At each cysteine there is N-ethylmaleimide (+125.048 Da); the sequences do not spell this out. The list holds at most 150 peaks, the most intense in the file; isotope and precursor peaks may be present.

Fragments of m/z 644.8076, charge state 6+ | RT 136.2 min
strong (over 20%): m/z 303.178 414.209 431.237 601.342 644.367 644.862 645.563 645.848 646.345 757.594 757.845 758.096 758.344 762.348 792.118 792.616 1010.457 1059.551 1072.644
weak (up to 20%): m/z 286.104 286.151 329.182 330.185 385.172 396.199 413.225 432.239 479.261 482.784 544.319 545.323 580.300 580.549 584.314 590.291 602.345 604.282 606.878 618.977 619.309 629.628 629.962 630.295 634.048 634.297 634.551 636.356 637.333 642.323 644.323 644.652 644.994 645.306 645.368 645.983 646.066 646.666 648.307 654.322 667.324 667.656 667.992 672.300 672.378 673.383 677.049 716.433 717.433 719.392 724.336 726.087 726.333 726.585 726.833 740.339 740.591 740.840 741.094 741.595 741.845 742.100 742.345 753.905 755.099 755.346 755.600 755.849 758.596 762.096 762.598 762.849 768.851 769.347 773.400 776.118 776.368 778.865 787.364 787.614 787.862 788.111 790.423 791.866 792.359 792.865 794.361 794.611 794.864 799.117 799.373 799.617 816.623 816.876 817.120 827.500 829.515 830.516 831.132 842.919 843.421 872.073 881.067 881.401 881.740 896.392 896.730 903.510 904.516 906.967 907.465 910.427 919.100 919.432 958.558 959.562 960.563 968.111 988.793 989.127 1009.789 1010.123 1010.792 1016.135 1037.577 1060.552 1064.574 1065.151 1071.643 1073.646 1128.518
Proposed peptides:
* DLIHYGNWEHRDVHNLYGHM(ox)HLM(ox)GSFAGLQQR - 0.90
Modified residues: oxidation on M20 and oxidation on M23 | Formula: C170H247N53O48S2 | Calculated monoisotopic mass: 3862.7957 Da | Precursor error: +1.6 ppm | Bonds covered: 12 of 31 | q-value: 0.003 | Protein: Glucosidase II subunit alpha (GCS2alpha, Q7KMM4) | Residues: 537-568 | Order not shown by the fragments: D1-H4, G6-E9, H10-D12, V13-N15, Y17-H21, L22-F26, Q31-R32
What each peak is: 286.151: y2-NH3; 303.178: y2; 413.225: y3-H2O; 414.209: y3-NH3; 431.237: y3; 432.239: y3+i; 479.261: b4; 544.319: y4; 545.323: y4+i; 584.314: y5-NH3; 601.342: y5; 602.345: y5+i; 629.628: b15(3+); 629.962: b15(3+)+i; 630.295: b15(3+)+2i; 642.323: b5; 667.324: b16(3+); 667.656: b16(3+)+i; 667.992: b16(3+)+2i; 672.378: y6; 673.383: y6+i; 768.851: b12(2+); 769.347: b12(2+)+i; 881.067: b21(3+); 881.401: b21(3+)+i; 881.740: b21(3+)+2i; 1128.518: b9

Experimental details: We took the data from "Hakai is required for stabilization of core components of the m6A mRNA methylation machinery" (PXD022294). The origin of the sample is Drosophila melanogaster. Experimental condition: strain: S2R+; material: cells; genotype: control knockdown (lacZ dsRNA). Peptides were produced with trypsin as the protease. MS/MS on Q Exactive Plus, fragmentation by HCD.